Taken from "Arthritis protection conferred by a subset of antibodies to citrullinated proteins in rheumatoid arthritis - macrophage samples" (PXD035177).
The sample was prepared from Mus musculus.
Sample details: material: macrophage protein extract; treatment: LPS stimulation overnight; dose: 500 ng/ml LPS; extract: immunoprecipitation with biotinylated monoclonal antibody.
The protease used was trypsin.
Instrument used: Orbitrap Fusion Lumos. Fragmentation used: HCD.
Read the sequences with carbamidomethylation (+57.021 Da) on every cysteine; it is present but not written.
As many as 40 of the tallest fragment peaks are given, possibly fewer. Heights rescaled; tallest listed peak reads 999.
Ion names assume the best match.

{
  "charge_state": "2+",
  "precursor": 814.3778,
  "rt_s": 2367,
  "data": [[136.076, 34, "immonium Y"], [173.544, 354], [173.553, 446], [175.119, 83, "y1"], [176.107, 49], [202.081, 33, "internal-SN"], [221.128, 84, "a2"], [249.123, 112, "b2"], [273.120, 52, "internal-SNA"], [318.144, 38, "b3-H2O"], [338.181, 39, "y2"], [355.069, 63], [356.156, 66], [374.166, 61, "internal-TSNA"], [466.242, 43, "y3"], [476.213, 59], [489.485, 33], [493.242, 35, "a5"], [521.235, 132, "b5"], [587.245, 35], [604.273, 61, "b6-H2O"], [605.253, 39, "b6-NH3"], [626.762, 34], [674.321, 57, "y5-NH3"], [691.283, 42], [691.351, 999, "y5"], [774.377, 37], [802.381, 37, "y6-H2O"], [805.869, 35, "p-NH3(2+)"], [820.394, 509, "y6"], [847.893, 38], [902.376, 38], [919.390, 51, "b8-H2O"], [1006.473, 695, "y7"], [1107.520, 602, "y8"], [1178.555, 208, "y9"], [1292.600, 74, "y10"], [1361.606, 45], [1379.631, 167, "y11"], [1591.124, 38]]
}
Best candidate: FTSNATWEPQQYR
Estimated probability: 99%
Modified residues: none | Molecular formula: C73H102N20O23 | Calculated mass: 1626.7427 Da | Precursor mass error: -1.0 ppm | Explained intensity: 76% | Bonds covered: 10 of 12 | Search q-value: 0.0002 | Protein: Nitric oxide synthase, inducible (Nos2, P29477) | Observed mass: 1626.741 Da